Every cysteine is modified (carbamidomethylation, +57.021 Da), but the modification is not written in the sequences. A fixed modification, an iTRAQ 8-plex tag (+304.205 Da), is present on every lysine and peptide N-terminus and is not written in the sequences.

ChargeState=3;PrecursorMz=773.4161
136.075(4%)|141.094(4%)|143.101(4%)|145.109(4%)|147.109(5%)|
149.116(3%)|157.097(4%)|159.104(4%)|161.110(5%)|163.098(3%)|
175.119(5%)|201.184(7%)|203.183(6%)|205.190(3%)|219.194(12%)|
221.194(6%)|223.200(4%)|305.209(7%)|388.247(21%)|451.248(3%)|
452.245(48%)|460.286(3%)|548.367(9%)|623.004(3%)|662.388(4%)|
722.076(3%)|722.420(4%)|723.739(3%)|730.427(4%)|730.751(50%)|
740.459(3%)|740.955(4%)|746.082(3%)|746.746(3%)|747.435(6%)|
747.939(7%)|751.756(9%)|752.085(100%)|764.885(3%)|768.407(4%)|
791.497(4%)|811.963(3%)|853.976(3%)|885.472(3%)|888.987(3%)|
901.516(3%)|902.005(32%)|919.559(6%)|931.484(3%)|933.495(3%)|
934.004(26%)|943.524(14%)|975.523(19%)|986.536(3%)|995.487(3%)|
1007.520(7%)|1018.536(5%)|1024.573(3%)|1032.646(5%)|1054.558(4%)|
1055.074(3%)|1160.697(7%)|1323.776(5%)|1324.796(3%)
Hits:
* M[+15.9949]PM[+15.9949]EGLYQIQSRPK [0.99]
PTMs: oxidation on M1 and oxidation on M3
Intensity explained: 52%
Bonds covered: 10 of 13
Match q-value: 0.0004
Measured neutral mass: 2317.226 Da
Residues whose order the peaks leave open: G5-L6, S11-R12, P13-K14
Peaks accounted for:
136.075 Imm-Y
305.209 tag ion
452.245 b(1)
460.286 y(5)²⁺
548.367 y(2)
623.004 y(13)³⁺
662.388 y(8)²⁺
747.435 y(10)²⁺
747.939 y(10)²⁺ isotope
752.085 precursor-CH4SO³⁺
791.497 y(4)
811.963 y(11)²⁺
885.472 y(12)²⁺
902.005 y(13)-CH4SO²⁺
919.559 y(5)
931.484 b(6)-CH4SO
934.004 y(13)²⁺
995.487 b(6)
1032.646 y(6)
1160.697 y(7)
1323.776 y(8)

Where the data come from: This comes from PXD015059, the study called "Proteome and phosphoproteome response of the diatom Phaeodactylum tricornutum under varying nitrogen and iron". Organism: Phaeodactylum tricornutum. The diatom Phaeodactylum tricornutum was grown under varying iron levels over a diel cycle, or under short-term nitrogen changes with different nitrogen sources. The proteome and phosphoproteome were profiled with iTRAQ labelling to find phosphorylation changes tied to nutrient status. Conditions of this sample: material: cells. Digestion: trypsin. MS instrument: LTQ Orbitrap Velos.